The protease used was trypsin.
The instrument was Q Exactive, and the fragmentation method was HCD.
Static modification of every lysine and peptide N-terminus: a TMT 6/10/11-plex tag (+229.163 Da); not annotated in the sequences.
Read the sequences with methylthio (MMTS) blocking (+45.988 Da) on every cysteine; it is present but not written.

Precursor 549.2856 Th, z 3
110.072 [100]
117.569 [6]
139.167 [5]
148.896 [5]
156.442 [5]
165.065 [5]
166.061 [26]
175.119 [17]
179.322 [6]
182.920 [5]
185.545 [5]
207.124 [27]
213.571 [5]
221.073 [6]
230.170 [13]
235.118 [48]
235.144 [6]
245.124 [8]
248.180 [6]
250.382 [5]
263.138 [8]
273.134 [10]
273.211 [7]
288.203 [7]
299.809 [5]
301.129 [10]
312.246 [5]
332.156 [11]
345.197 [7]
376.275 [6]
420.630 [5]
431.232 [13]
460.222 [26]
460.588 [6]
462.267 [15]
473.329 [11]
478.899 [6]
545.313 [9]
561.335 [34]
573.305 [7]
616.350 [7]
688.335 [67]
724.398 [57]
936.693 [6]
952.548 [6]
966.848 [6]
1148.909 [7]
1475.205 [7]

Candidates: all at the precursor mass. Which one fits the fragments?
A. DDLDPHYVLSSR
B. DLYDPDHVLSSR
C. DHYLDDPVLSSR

Candidate A: DDLDPHYVLSSR. Compare the matched b and y ions: 9 for A, 4 for B and 4 for C.

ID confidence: near certain, 99%
Labelled peaks:
| m/z | ion |
|---|---|
| 175.119 | y_1 |
| 462.267 | y_4 |
| 561.335 | y_5 |
| 724.398 | y_6 |
| 431.232 | y_7++ |
| 345.197 | b_1 |
| 460.222 | b_2 |
| 573.305 | b_3 |
| 688.335 | b_4 |
| 245.124 | y_2-NH3 |
| 332.156 | y_3-NH3 |
| 545.313 | a_3 |
| 207.124 | int PH-CO |
| 235.118 | int PH |
| 235.144 | int YV-CO |
| 263.138 | int YV |
| 273.134 | int HY-CO |
| 301.129 | int HY |
| 110.072 | imm. H |
| 230.170 | cleaved tag |